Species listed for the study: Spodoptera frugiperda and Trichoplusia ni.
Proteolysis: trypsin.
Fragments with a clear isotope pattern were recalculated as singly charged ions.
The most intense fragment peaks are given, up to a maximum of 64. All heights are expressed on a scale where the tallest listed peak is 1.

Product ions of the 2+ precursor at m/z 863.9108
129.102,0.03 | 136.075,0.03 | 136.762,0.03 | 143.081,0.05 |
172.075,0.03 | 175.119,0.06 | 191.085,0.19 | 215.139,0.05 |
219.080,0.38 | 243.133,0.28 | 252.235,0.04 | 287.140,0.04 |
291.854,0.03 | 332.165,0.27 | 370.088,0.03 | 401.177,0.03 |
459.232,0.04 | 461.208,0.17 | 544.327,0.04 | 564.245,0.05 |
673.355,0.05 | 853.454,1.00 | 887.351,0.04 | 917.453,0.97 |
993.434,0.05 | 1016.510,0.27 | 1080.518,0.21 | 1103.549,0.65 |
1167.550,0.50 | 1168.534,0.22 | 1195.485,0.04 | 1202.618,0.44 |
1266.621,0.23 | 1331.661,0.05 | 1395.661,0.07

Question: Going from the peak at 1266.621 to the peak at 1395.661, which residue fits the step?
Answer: With a residue mass of 129.043, glutamate (E) matches the gap of 129.040.

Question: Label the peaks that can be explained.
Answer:
  175.119 y1
  544.327 y5
  917.453 y8
  459.232 y8^2+
  1080.518 y9
  1167.550 y10
  1266.621 y11
  1395.661 y12
  219.080 b2
  332.165 b3
  461.208 b4
  853.454 y8-CH4SO
  1103.549 y10-CH4SO
  1202.618 y11-CH4SO
  1331.661 y12-CH4SO
  191.085 a2
  215.139 LE-CO internal
  243.133 LE internal
  136.075 Y immonium

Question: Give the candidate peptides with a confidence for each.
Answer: SMLEVSYPM(+15.99)ENGVVR
Estimated probability: 99%

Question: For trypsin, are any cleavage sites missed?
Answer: The peptide contains none.

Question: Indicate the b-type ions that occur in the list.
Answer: b2, b3 and b4.

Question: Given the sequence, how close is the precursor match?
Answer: The calculated m/z equals 863.9106; accordingly, the error equals +0.3 ppm.

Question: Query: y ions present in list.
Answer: y1, y5, y8, y9, y10, y11 and y12.